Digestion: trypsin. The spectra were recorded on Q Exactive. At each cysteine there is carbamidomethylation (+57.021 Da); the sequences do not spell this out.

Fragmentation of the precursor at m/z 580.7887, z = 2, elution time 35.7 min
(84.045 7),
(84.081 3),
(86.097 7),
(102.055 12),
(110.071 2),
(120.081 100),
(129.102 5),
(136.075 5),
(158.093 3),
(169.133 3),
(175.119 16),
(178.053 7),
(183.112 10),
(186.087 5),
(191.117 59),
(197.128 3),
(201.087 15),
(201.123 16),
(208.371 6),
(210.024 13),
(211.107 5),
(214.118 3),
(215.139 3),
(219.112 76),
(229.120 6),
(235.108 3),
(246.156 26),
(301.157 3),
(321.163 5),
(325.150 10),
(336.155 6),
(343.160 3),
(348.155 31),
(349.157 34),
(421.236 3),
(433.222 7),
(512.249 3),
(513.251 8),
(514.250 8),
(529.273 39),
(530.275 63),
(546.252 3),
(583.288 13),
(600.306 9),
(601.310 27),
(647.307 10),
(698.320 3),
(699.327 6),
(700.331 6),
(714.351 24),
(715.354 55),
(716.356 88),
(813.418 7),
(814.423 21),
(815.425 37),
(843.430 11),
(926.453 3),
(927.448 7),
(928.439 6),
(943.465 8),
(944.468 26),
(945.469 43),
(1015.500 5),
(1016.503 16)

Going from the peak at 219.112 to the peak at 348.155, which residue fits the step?
It works out to 129.043, which fits glutamate (E) (residue mass 129.043).

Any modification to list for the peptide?
None.

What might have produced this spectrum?
FAEVNAPGEAR
ID confidence: very high, 99%
Alternatives: none found

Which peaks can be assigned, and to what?
120.08 (imm. F); 219.11 (b2); 191.12 (a2); 529.27 (y5); 348.16 (b3); 246.16 (y2); 714.35 (y7); 175.12 (y1); 583.29 (y6-NH3); 102.06 (imm. E); 325.15 (int EVN-H2O); 600.31 (y6); 84.05 (imm. E-H2O); 813.42 (y8); 343.16 (int EVN); 512.25 (y5-NH3); 158.09 (y1-NH3)